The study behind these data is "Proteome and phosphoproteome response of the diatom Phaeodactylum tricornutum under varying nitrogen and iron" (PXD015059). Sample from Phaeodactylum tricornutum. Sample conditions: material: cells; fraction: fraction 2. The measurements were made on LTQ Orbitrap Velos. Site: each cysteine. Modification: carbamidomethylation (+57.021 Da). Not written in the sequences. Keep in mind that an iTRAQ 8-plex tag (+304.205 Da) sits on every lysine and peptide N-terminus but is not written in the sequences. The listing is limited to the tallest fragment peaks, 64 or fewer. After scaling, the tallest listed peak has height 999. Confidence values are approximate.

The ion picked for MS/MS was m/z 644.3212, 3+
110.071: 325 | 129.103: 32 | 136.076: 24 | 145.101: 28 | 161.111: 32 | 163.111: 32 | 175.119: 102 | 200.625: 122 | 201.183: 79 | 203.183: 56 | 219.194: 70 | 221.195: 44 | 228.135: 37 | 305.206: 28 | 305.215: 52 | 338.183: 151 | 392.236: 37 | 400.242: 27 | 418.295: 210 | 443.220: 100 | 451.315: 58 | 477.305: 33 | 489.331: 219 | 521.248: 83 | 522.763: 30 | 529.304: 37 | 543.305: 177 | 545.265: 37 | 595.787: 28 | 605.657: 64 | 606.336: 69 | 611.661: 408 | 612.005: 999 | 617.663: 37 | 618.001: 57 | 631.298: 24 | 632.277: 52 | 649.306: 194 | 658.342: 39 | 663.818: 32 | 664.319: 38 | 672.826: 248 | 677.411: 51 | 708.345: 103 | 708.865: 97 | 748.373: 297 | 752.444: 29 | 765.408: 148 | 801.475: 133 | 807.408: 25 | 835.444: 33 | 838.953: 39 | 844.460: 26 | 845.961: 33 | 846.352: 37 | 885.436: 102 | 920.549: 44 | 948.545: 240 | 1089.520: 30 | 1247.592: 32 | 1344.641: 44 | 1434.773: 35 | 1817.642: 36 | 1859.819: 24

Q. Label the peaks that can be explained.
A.
175.119	y1+ +R
338.183	y2+ +Y
846.352	y6+
418.295	b1+ +I
489.331	b2+ +A
801.475	b6+
948.545	b7+ +F
543.305	b8++ +H
521.248	y4-H3PO4+
649.306	y5-H3PO4+
748.373	y6-H3PO4+
885.436	y7-H3PO4+
443.220	y7-H3PO4++
1089.520	y9-H3PO4+
545.265	y9-H3PO4++
595.787	y10-H3PO4++
1247.592	y11-H3PO4+
1344.641	y12-H3PO4+
672.826	y12-H3PO4++
708.345	y13-H3PO4++
920.549	a7+
611.661	precursor-H3PO4+++
228.135	int. VQ
110.071	imm. H
136.076	imm. Y
305.215	tag ion

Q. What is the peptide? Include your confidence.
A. IAPGTGFHVQNS[Phospho]YR
Assignment confidence: confident